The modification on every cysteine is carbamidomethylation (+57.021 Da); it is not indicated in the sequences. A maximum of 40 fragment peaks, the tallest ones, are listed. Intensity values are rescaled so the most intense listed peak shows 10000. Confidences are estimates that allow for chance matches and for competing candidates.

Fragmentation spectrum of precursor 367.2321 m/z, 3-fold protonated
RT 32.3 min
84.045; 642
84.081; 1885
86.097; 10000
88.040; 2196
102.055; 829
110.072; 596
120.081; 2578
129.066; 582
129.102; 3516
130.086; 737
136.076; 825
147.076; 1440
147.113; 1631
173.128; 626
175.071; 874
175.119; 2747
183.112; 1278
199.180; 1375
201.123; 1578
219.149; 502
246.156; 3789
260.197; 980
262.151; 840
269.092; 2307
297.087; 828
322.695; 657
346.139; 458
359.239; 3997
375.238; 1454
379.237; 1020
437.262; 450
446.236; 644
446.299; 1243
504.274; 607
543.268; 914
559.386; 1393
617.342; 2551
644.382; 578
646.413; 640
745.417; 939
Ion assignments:
  175.12 y(1) +R
  262.15 y(2) +S
  375.24 y(3) +L
  745.42 y(6) +QEI
  437.26 y(7)^2+ +K
  199.18 a(2)
  84.05 E-18 immonium
  84.08 K-17 immonium
  86.10 L/I immonium
  102.06 E immonium
Suggested sequence: LLKQEILSR (secure)
Mods: none; Formula: C49H90N14O14; Calculated mass: 1098.6761 Da; Precursor mass error: -1.5 ppm; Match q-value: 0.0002; Residues whose order the peaks leave open: Q4-I6

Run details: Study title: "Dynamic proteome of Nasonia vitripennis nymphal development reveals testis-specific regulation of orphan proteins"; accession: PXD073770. The sample originates from Nasonia vitripennis. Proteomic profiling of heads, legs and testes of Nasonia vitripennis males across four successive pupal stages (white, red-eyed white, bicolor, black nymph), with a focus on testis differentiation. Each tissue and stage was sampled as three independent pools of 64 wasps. Peptides were produced with trypsin as the protease. The mass spectrometer used for acquisition was Q Exactive HF.